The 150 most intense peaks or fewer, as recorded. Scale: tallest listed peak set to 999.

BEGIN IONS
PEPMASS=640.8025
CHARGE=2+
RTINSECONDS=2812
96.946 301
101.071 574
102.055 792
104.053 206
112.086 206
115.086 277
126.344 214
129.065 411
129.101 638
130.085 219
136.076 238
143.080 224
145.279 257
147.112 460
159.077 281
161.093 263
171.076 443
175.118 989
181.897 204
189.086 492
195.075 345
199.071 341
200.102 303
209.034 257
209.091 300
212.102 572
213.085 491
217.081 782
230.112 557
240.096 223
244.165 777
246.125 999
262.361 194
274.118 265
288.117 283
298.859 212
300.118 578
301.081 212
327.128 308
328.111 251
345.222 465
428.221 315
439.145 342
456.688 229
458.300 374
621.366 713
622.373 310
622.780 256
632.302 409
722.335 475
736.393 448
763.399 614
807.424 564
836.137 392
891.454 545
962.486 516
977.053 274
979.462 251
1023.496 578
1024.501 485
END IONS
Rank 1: QESEADYIGLR
P(correct): 0.90
Mods: none
Chemical formula: C54H85N15O21
Precursor error: -10.9 ppm
Backbone bonds with an ion: 7 of 10
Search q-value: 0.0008
Observed mass: 1279.590 Da
Peak identities: 175.118 is y_1, 345.222 is y_3, 458.300 is y_4, 621.366 is y_5, 736.393 is y_6, 807.424 is y_7, 1023.496 is y_9, 240.096 is b_2-H2O, 327.128 is b_3-H2O, 328.111 is b_3-NH3, 101.071 is a_1, 230.112 is a_2, 632.302 is precursor-NH3^2+, 288.117 is internal SEA, 102.055 is immonium E, 112.086 is immonium R-NH3, 136.076 is immonium Y, 622.373 is y_5 M+1, 1024.501 is y_9 M+1

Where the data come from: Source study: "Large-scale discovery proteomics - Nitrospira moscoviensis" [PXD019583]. The sample analysed here came from Nitrospira moscoviensis. Experimental condition: run type: fraction series; strain: M-1; genome: NZ_CP011801.1; material: cells; medium: NOB mineral salts medium with nitrite; setting: membrane bioreactor, steady state; extract: soluble protein fraction, high pH reversed-phase fractionated; fraction: high pH fraction 2. The sample was digested using trypsin. The instrument in this experiment was Q Exactive.